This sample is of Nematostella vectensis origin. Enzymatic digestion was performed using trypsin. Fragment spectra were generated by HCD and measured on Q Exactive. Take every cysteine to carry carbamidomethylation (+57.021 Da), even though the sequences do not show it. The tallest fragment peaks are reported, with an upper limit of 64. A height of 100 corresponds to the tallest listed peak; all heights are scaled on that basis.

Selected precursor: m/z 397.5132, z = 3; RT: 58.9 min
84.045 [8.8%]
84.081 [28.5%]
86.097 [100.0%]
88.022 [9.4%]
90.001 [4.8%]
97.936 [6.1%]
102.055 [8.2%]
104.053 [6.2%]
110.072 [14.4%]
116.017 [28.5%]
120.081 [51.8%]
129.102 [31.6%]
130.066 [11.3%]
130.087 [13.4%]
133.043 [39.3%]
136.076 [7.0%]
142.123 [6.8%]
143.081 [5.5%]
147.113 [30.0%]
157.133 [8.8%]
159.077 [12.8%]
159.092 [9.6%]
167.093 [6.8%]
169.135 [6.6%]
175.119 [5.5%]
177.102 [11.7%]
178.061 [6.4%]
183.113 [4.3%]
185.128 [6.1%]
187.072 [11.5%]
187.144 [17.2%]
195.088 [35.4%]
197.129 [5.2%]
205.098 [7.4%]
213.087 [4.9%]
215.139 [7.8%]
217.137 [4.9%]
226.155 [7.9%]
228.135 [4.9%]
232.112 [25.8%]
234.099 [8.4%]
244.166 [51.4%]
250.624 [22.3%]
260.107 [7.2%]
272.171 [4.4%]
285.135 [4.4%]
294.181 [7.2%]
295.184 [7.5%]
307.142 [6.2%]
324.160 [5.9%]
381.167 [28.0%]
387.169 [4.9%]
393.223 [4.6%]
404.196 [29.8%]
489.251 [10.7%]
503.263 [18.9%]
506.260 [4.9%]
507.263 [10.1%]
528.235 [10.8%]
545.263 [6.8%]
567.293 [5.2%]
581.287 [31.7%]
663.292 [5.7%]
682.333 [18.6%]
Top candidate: GHWFCVCPK (99%)
PTMs: only the fixed ones
Chemical formula: C54H75N15O12S2
Calculated mass: 1189.5161 Da
Explained intensity: 45%
Cleavages seen: 7 of 8
From protein: EGF-like domain-containing protein (NEMVEDRAFT_v1g103841, A7S431)
Location: 365-373
Termini: one end was not made by the enzyme
Fragment assignments: [(147.11, "y1"), (244.17, "y2"), (404.20, "y3"), (503.26, "y4"), (663.29, "y5"), (195.09, "b2"), (381.17, "b3"), (528.24, "b4"), (129.10, "y1-H2O"), (130.09, "y1-NH3"), (226.16, "y2-H2O"), (387.17, "y3-NH3"), (167.09, "a2"), (84.08, "imm K-NH3"), (110.07, "imm H"), (120.08, "imm F"), (133.04, "imm C(cam)"), (159.09, "imm W")]